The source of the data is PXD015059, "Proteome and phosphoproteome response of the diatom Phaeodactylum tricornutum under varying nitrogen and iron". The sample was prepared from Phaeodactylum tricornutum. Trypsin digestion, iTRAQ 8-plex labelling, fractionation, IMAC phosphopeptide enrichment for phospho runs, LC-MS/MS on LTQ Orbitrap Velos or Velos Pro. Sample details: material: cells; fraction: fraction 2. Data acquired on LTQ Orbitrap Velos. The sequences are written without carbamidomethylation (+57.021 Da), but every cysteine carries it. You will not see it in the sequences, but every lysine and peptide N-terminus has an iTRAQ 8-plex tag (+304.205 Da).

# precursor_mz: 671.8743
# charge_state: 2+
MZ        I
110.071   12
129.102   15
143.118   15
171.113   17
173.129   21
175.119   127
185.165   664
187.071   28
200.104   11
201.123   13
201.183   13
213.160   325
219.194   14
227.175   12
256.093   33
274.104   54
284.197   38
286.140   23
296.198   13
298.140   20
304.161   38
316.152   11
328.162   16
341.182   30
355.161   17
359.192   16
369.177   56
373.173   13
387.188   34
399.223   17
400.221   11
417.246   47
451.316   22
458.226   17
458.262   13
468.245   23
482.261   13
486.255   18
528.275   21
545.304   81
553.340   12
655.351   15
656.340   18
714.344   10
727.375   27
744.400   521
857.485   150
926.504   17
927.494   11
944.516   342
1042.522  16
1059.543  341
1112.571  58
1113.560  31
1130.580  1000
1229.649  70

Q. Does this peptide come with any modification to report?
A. The answer is no.

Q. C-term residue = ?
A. Arginine, symbol R.

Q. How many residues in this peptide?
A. 9 residues.

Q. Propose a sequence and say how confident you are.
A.
1. FFAQAGLER 0.99

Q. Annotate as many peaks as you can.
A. 175.119 y1, 304.161 y2, 328.162 int(AQAG), 400.221 y3-NH3, 417.246 y3, 528.275 y5-NH3, 545.304 y5, 655.351 y6-H2O, 656.340 y6-NH3, 727.375 y7-NH3, 744.400 y7, 926.504 b6, 927.494 b6 isotope

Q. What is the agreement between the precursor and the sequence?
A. The theoretical m/z is 671.8747, which gives an error of -0.6 ppm.

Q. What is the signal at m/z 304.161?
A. m/z: 304.161 | Ion: y2 | Description: the last 2 residues (ER), charge 1+